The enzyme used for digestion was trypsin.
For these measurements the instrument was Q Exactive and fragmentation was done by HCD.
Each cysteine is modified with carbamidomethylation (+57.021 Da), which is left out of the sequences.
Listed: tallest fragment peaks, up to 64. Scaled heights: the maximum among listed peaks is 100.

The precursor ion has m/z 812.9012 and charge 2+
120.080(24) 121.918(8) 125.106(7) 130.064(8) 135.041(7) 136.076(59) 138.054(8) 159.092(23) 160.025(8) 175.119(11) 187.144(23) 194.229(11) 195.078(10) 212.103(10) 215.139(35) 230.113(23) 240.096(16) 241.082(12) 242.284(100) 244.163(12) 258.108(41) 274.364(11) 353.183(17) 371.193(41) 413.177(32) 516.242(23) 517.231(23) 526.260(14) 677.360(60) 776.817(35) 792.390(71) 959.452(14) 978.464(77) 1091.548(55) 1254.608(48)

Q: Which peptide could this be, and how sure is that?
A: QELYLWDSVASSAR (firm, 99%)

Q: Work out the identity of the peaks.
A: 136.076: immonium Y; 159.092: immonium W; 175.119: y1; 230.113: a2; 240.096: b2-18; 241.082: b2-17; 258.108: b2; 353.183: b3-18; 371.193: b3; 516.242: b4-18; 517.231: b4-17; 677.360: y7; 792.390: y8; 978.464: y9; 1091.548: y10; 1254.608: y11

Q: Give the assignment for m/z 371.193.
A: m/z 371.193 is labelled b3, which refers to the first 3 residues (QEL), charge 1+.

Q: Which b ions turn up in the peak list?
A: b2 and b3.

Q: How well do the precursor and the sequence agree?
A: Theoretical m/z 812.9019; mass error -0.9 ppm.